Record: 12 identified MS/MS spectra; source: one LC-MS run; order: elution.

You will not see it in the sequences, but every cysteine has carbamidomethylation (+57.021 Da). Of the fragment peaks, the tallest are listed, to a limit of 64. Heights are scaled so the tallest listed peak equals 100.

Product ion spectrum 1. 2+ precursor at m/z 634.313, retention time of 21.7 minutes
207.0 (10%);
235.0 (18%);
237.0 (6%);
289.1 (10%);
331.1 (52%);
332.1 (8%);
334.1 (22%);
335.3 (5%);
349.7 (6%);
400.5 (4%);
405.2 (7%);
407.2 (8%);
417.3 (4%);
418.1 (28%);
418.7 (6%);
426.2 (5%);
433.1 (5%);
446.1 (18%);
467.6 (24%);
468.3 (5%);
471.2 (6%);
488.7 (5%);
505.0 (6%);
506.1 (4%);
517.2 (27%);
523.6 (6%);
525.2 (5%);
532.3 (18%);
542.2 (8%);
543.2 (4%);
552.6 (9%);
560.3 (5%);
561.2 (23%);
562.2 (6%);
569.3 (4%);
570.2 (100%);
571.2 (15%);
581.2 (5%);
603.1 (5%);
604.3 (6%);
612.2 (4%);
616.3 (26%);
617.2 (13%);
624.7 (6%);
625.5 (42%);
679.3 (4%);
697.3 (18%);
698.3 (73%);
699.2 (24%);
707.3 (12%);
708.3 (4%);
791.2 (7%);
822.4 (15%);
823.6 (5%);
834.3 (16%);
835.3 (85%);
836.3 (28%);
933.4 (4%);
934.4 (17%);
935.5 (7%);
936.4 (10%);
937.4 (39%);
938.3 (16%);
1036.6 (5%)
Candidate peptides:
- YAVVHHN(+0.98)DVGR 95%
Modified residues: deamidation on N7
Theoretical neutral mass: 1266.6105 Da
Matched intensity: 72%
Organism: Thermaerobacillus caldiproteolyticus
Matched peaks:
207.0,a2
235.0,b2
331.1,y3
334.1,b3
349.7,y6(2+)
405.2,a4
418.1,y7(2+)
433.1,b4
446.1,y4
517.2,y9(2+)
552.6,y10(2+)
561.2,y5
562.2,y5 iso1
570.2,b5
571.2,b5 iso1
625.5,precursor-18(2+)
679.3,a6
698.3,y6
699.2,y6 iso1
707.3,b6
708.3,b6 iso1
822.4,b7
823.6,b7 iso1
835.3,y7
836.3,y7 iso1
934.4,y8
935.5,y8 iso1
937.4,b8
938.3,b8 iso1

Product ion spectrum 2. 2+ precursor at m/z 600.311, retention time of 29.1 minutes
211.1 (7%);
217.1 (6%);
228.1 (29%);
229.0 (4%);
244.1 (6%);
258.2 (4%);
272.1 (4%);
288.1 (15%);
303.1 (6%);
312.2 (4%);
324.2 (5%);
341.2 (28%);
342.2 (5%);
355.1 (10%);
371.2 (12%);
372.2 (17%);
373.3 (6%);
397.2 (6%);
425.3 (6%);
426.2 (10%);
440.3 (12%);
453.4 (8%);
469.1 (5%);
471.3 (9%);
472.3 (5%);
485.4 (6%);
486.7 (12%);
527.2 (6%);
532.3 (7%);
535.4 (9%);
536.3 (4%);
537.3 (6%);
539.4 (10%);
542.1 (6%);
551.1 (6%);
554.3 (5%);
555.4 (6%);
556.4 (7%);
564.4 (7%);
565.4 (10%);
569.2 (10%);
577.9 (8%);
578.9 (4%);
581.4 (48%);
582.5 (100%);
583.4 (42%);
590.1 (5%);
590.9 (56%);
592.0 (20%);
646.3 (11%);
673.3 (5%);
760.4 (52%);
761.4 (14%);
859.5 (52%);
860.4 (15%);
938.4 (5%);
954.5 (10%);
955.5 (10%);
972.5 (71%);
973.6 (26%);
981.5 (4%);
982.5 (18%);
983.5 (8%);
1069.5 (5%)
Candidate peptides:
- VQIVNNNN(+0.98)GAR 85%
- VQIVNNN(+0.98)NGAR 15%
Modified residues: deamidation on N8
Theoretical neutral mass: 1198.6054 Da
Matched intensity: 46%
Organism: Thermaerobacillus caldiproteolyticus
Matched peaks (first sequence):
211.1,b2-17
228.1,b2
303.1,y3
324.2,b3-17
341.2,b3
440.3,b4
486.7,y9(2+)
532.3,y5
537.3,b5-17
554.3,b5
590.9,precursor-18(2+)
646.3,y6
760.4,y7
761.4,y7 iso1
859.5,y8
860.4,y8 iso1
954.5,b9
955.5,y9-17
972.5,y9
973.6,y9 iso1

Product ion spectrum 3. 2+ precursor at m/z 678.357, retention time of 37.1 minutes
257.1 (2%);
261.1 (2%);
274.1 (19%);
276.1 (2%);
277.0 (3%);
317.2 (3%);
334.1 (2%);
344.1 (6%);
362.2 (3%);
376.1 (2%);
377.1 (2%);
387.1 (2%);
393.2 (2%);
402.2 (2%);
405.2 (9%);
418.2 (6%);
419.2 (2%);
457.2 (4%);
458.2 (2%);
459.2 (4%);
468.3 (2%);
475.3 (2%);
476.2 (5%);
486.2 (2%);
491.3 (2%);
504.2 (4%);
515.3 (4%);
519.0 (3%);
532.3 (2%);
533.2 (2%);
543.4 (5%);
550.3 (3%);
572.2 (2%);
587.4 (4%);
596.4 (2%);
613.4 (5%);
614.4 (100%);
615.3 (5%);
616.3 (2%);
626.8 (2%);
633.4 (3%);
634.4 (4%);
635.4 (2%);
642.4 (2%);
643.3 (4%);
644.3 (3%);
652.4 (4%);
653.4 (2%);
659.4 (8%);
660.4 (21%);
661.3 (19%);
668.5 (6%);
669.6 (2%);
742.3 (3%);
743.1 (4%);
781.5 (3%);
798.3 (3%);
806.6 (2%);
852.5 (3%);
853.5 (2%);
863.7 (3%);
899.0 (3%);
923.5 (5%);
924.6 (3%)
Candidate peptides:
- TSEIAAEHGAIVR with an M+2 precursor 90%
Modified residues: none
Theoretical neutral mass: 1352.7048 Da
Matched intensity: 14%
Organism: Thermaerobacillus caldiproteolyticus
Matched peaks:
274.1,y2
515.3,y5
634.4,y6-18
652.4,y6
653.4,y6 iso1
781.5,y7
852.5,y8
853.5,y8 iso1
923.5,y9
924.6,y9 iso1

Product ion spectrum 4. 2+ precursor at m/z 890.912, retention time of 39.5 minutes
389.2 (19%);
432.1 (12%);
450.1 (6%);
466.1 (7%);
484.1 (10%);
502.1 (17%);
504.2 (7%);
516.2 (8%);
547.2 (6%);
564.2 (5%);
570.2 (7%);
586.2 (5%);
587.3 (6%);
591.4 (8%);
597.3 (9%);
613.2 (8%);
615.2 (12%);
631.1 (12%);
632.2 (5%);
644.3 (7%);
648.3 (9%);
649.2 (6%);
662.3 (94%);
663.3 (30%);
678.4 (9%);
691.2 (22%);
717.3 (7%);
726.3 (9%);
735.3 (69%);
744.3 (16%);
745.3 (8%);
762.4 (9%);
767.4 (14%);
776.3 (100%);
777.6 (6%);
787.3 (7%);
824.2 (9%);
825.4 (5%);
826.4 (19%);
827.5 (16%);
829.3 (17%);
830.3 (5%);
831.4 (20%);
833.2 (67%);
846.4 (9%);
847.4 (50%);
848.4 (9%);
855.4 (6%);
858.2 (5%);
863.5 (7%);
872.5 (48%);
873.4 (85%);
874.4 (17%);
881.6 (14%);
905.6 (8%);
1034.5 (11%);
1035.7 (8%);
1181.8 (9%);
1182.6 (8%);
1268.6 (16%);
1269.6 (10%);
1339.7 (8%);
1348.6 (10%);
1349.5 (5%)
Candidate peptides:
- DNPNASFEEKTDAVSR with an M+1 precursor 99%
Modified residues: none
Theoretical neutral mass: 1778.8071 Da
Matched intensity: 29%
Organism: Thermaerobacillus caldiproteolyticus
Matched peaks:
432.1,y4
484.1,a5
547.2,y5
591.4,y10(2+)
648.3,y6
776.3,y7
833.2,y15(2+)
858.2,b8-17
881.6,precursor-18(2+)
905.6,y8
1034.5,y9
1181.8,y10
1182.6,y10 iso1
1268.6,y11
1269.6,y11 iso1
1339.7,y12
1348.6,b12
1349.5,b12 iso1

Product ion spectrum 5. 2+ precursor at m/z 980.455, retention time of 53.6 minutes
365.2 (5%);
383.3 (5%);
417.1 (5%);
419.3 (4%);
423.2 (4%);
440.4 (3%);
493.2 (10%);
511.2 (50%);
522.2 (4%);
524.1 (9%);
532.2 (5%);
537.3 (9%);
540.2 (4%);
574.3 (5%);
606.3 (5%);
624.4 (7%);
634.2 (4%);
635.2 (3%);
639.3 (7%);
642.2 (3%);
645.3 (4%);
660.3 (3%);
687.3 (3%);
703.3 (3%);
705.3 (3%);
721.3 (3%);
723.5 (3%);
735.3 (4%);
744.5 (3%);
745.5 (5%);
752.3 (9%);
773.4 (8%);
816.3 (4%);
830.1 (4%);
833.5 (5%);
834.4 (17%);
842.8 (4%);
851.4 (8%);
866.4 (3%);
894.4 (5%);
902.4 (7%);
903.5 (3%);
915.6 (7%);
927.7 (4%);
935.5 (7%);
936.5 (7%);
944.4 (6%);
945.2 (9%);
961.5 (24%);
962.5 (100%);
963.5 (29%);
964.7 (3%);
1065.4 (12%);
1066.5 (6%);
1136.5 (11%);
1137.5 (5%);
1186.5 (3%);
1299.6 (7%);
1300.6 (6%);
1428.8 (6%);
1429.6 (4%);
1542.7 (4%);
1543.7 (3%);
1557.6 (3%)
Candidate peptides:
- KLCEEYAYEQIDNQR with an M+1 precursor 90%
Modified residues: only the fixed ones
Theoretical neutral mass: 1957.8840 Da
Matched intensity: 24%
Organism: Thermaerobacillus caldiproteolyticus
Matched peaks:
417.1,y3
524.1,y8-18(2+)
532.2,y4
642.2,b5-18
645.3,y5
660.3,b5
773.4,y6
866.4,a7
894.4,b7
902.4,y7
903.5,y7 iso1
1065.4,y8
1066.5,y8 iso1
1136.5,y9
1137.5,y9 iso1
1186.5,b9
1299.6,y10
1300.6,y10 iso1
1428.8,y11
1429.6,y11 iso1
1542.7,b12
1543.7,b12 iso1
1557.6,y12

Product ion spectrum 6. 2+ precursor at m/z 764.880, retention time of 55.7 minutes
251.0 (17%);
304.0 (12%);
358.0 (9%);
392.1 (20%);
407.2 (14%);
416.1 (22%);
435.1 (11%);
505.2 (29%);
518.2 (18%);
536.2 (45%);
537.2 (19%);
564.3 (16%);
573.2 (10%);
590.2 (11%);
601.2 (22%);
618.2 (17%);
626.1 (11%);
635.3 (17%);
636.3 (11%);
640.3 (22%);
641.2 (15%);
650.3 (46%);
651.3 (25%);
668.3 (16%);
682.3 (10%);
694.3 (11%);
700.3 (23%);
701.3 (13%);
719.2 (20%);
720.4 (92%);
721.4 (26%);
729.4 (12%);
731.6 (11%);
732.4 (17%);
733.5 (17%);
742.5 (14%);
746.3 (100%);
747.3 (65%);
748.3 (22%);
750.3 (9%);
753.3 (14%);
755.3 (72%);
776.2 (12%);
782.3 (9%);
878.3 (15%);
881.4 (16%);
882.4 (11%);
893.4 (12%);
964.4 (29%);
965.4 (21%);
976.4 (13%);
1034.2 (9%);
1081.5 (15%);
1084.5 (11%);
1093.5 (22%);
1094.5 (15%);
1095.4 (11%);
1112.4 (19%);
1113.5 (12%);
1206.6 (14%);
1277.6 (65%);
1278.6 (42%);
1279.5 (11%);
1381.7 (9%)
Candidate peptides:
- HIALEAQDSFPSGR with an M+1 precursor 99%
Modified residues: none
Theoretical neutral mass: 1526.7478 Da
Matched intensity: 45%
Organism: Thermaerobacillus caldiproteolyticus
Matched peaks:
251.0,b2
407.2,a4
416.1,y4
435.1,b4
536.2,a5
564.3,b5
635.3,b6
650.3,y6
651.3,y6 iso1
746.3,b7-17
755.3,precursor-18(2+)
878.3,b8
893.4,y8
964.4,y9
1084.5,a10
1093.5,y10
1112.4,b10
1113.5,b10 iso1
1206.6,y11
1277.6,y12
1278.6,y12 iso1

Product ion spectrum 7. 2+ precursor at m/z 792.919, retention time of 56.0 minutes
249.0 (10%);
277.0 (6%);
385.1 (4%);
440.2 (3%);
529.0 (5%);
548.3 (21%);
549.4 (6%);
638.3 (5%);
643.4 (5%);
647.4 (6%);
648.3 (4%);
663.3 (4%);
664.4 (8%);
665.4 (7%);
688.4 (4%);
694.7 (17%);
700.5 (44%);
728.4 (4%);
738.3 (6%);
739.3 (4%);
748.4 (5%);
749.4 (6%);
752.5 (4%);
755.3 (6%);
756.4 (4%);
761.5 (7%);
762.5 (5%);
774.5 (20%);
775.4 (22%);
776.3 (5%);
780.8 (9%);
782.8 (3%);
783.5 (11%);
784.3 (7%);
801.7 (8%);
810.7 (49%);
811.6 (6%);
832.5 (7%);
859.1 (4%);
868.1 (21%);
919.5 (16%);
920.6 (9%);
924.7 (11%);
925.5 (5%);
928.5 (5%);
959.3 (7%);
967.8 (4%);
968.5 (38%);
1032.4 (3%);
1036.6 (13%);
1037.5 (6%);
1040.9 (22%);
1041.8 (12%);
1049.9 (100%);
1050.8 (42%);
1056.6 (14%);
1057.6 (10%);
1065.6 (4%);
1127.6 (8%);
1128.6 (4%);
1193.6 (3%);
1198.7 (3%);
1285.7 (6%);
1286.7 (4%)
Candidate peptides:
- NAISAAHSANVPYIR with an M+1 precursor 99%
Modified residues: none
Theoretical neutral mass: 1582.8216 Da
Matched intensity: 23%
Organism: Thermaerobacillus caldiproteolyticus
Matched peaks:
440.2,b5-17
529.0,y9(2+)
548.3,y4
549.4,y4 iso1
643.4,y12(2+)
665.4,b7
752.5,b8
761.5,y6
783.5,precursor-18(2+)
832.5,y7
919.5,y8
920.6,y8 iso1
1036.6,b11
1037.5,b11 iso1
1056.6,y9
1057.6,y9 iso1
1127.6,y10
1128.6,y10 iso1
1198.7,y11
1285.7,y12
1286.7,y12 iso1

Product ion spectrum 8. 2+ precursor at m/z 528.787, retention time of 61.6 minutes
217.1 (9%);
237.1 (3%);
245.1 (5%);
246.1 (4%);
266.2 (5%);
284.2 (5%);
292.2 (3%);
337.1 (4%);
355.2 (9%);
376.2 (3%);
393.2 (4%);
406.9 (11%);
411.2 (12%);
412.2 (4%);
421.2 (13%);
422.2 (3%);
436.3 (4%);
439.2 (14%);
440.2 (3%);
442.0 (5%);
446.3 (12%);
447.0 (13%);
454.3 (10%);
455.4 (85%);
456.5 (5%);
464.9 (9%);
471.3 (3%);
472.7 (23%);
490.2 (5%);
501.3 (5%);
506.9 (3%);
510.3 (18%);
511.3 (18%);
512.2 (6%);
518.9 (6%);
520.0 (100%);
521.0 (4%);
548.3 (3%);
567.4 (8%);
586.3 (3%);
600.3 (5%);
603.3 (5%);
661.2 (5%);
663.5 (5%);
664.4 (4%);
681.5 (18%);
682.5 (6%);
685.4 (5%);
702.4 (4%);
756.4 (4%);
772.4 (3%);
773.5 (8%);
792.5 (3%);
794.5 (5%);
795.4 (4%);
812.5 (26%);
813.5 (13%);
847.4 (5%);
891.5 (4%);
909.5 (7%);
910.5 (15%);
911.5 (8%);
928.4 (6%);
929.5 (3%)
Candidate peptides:
- FPMNLVAHK 99%
Modified residues: none
Theoretical neutral mass: 1055.5586 Da
Matched intensity: 62%
Organism: Thermaerobacillus caldiproteolyticus
Matched peaks:
217.1,a2
245.1,b2
266.2,y2-18
284.2,y2
355.2,y3
376.2,b3
406.9,y7(2+)
436.3,y4-18
454.3,y4
455.4,y8(2+)
490.2,b4
520.0,precursor-18(2+)
567.4,y5
586.3,b5-17
603.3,b5
663.5,y6-18
681.5,y6
682.5,y6 iso1
685.4,b6-17
702.4,b6
756.4,b7-17
773.5,b7
794.5,y7-18
812.5,y7
813.5,y7 iso1
891.5,y8-18
909.5,y8
910.5,b8
911.5,b8 iso1

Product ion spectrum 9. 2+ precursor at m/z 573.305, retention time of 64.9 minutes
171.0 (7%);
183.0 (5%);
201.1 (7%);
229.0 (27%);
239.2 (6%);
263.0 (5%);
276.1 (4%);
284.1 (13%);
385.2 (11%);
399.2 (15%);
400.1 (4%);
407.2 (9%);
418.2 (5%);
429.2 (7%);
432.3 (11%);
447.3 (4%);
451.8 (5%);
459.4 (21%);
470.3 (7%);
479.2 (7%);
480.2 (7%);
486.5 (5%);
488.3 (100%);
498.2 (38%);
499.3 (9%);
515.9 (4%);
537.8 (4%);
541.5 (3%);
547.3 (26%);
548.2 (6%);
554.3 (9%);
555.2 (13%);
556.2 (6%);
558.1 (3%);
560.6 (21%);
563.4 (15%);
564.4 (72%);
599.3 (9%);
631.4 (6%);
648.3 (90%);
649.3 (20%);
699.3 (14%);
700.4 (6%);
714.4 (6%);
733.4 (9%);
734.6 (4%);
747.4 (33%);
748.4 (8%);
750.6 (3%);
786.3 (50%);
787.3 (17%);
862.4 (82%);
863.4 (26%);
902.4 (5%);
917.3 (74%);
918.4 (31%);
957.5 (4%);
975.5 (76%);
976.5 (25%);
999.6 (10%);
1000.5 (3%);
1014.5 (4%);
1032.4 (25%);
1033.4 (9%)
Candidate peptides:
- AVIDVTDN(+0.98)GLK 95%
Modified residues: deamidation on N8
Theoretical neutral mass: 1144.5976 Da
Matched intensity: 61%
Organism: Thermaerobacillus caldiproteolyticus
Matched peaks:
171.0,b2
284.1,b3
399.2,b4
400.1,b4 iso1
432.3,y4
470.3,a5
488.3,y9(2+)
498.2,b5
499.3,b5 iso1
537.8,y10(2+)
547.3,y5
548.2,y5 iso1
564.4,precursor-18(2+)
599.3,b6
631.4,y6-17
648.3,y6
649.3,y6 iso1
714.4,b7
747.4,y7
748.4,y7 iso1
862.4,y8
863.4,y8 iso1
957.5,y9-18
975.5,y9
976.5,y9 iso1
999.6,b10
1000.5,b10 iso1

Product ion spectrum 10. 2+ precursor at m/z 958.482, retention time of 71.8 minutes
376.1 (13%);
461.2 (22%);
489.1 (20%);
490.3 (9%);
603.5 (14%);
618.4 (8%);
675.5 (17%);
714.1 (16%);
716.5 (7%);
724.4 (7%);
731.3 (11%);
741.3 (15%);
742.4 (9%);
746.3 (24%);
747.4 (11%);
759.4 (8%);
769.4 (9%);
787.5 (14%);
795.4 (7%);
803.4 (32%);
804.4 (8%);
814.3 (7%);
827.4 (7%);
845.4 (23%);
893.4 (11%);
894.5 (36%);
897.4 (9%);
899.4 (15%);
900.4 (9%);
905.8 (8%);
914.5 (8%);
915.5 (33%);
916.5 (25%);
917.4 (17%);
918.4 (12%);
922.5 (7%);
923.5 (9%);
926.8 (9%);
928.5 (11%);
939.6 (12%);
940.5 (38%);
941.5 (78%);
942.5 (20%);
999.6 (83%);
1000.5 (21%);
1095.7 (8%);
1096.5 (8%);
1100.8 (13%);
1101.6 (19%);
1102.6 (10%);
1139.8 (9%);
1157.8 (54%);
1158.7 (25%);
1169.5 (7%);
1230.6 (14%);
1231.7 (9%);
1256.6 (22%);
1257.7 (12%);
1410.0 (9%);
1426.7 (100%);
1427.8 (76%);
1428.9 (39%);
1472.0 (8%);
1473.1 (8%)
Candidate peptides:
- YPDIPVENAAVAGGAGTNAK with an M+1 precursor 98%
Modified residues: none
Theoretical neutral mass: 1913.9483 Da
Matched intensity: 44%
Organism: Thermaerobacillus caldiproteolyticus
Matched peaks:
376.1,b3
461.2,a4
489.1,b4
618.4,y7
675.5,y8
714.1,y16(2+)
746.3,y9
747.4,y9 iso1
814.3,b7
827.4,y10-18
845.4,y10
899.4,y11-17
900.4,y11-17 iso1
928.5,b8
999.6,b9
1000.5,b9 iso1
1101.6,y13
1102.6,y13 iso1
1169.5,b11
1230.6,y14
1231.7,y14 iso1
1426.7,y16
1427.8,y16 iso1

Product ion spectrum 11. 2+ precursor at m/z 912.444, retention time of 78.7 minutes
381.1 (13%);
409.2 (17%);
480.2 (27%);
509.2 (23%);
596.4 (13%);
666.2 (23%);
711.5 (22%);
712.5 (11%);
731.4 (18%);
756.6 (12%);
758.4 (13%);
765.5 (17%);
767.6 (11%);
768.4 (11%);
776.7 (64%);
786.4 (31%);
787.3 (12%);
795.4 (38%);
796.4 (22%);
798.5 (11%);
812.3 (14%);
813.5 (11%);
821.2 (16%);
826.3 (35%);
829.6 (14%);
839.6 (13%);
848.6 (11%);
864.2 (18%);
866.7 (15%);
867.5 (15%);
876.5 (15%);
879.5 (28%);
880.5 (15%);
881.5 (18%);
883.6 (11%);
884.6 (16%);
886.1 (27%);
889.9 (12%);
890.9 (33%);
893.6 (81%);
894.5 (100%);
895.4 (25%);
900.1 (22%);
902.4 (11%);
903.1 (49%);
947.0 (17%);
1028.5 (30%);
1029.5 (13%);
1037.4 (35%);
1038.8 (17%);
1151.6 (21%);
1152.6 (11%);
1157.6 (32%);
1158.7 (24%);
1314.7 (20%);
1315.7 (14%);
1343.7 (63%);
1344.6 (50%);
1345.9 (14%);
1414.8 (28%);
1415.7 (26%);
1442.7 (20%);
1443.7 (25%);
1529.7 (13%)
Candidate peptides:
- TAVHAWEIENYQSKF with an M+1 precursor 99%
Modified residues: none
Theoretical neutral mass: 1821.8686 Da
Matched intensity: 52%
Organism: Thermaerobacillus caldiproteolyticus
Matched peaks:
381.1,y3
409.2,b4
480.2,b5
509.2,y4
666.2,b6
765.5,b13(2+)
776.7,y12(2+)
786.4,y6
787.3,y6 iso1
795.4,b7
796.4,b7 iso1
826.3,y13(2+)
829.6,b14(2+)
903.1,precursor-18(2+)
1028.5,y8
1029.5,y8 iso1
1037.4,b9
1151.6,b10
1152.6,b10 iso1
1157.6,y9
1158.7,y9 iso1
1314.7,b11
1315.7,b11 iso1
1343.7,y10
1344.6,y10 iso1
1414.8,y11
1415.7,y11 iso1
1442.7,b12
1529.7,b13

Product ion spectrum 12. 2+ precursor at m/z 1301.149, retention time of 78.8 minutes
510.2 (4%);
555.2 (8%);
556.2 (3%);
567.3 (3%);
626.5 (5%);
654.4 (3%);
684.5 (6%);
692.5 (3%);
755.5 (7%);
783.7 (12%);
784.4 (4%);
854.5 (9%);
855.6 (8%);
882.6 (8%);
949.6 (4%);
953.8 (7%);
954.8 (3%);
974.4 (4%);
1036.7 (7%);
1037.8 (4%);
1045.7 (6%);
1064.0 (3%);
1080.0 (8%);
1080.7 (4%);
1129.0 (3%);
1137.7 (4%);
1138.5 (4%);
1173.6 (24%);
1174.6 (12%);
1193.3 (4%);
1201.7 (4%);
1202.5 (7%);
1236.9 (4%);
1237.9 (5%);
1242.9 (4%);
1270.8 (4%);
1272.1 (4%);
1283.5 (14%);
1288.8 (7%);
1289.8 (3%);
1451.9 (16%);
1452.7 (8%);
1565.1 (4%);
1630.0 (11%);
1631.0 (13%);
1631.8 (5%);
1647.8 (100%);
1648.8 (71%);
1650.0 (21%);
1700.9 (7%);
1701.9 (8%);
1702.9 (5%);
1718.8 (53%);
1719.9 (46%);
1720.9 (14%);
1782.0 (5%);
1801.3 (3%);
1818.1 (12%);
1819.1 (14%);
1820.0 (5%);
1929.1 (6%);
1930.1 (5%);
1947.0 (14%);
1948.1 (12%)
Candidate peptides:
- VVGADLVEVAPVYDHSEQTANTASK with an M+1 precursor 99%
Modified residues: none
Theoretical neutral mass: 2599.2766 Da
Matched intensity: 76%
Organism: Thermaerobacillus caldiproteolyticus
Matched peaks:
555.2,b6
556.2,b6 iso1
626.5,a7
654.4,b7
692.5,y7
755.5,a8
783.7,b8
854.5,a9
882.6,b9
949.6,y9
953.8,b10
954.8,b10 iso1
1036.7,y10
1037.8,y10 iso1
1080.0,y20(2+)
1137.7,y21(2+)
1173.6,y11
1174.6,y11 iso1
1201.7,y23(2+)
1270.8,y12-18
1288.8,y12
1289.8,y12 iso1
1451.9,y13
1452.7,y13 iso1
1565.1,b15
1647.8,y15
1648.8,y15 iso1
1700.9,y16-18
1701.9,y16-17
1702.9,y16-17 iso1
1718.8,y16
1719.9,y16 iso1
1818.1,y17
1819.1,y17 iso1
1929.1,y18-18
1930.1,y18-18 iso1
1947.0,y18
1948.1,y18 iso1

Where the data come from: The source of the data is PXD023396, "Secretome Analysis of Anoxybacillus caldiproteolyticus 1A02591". The sample was obtained from Thermaerobacillus caldiproteolyticus. Experimental condition: strain: 1A02591; material: culture supernatant (secretome); medium: casein medium (0.3% casein, 0.2% yeast extract, artificial seawater, pH 7.5); time: 12 h growth at 55°C; extract: TCA/acetone precipitated proteins, trypsin digest; genome: JAEILW000000000. Proteins were proteolysed with trypsin. Run on LTQ Orbitrap Elite, fragmented with CID. The fragment scans are low resolution (about ±0.5 m/z).